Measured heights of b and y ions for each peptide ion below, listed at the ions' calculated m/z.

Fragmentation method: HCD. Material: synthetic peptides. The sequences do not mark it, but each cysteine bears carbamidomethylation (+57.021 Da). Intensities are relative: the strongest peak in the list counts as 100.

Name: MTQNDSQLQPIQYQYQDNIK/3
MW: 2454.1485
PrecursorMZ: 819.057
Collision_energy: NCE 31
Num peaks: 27
147.1128 100 y_1
233.0954 5 b_2
260.1969 11 y_2
361.1540 5 b_3
374.2398 27 y_3
390.6980 6 y_6^2
454.7273 4 y_7^2
475.1969 11 b_4
489.2667 28 y_4
536.2589 7 y_8^2
590.2239 38 b_5
600.2882 12 y_9^2
617.3253 39 y_5
677.2559 14 b_6
705.3566 25 y_11^2
780.3887 48 y_6
805.3145 38 b_7
908.4472 18 y_7
918.3986 30 b_8
933.4733 5 y_15^2
1046.4572 22 b_9
1071.5105 44 y_8
1143.5099 1 b_10
1199.5691 27 y_9
1312.6532 3 y_10
1384.6526 2 b_12
1409.7059 52 y_11

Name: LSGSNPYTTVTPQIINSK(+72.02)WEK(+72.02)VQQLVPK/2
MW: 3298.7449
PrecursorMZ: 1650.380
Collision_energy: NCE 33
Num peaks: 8
244.1656 100 y_2
343.2340 37 y_3
456.3181 26 y_4
459.2198 62 b_5
712.4352 51 y_6
719.3359 33 b_7
811.5036 47 y_7
1326.7416 33 y_10

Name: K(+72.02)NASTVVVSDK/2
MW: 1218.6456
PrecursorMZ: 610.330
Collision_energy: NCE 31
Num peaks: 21
147.1128 100 y_1
262.1397 40 y_2
274.1579 14 y_5^2
315.1663 70 b_2
349.1718 80 y_3
386.2034 54 b_3
436.2478 3 b_8^2
448.2402 74 y_4
453.2505 3 y_9^2
473.2354 6 b_4
510.2720 3 y_10^2
547.3086 85 y_5
574.2831 8 b_5
646.3770 19 y_6
673.3515 78 b_6
747.4247 19 y_7
834.4567 62 y_8
871.4883 3 b_8
905.4938 82 y_9
1019.5367 32 y_10
1073.5474 1 b_10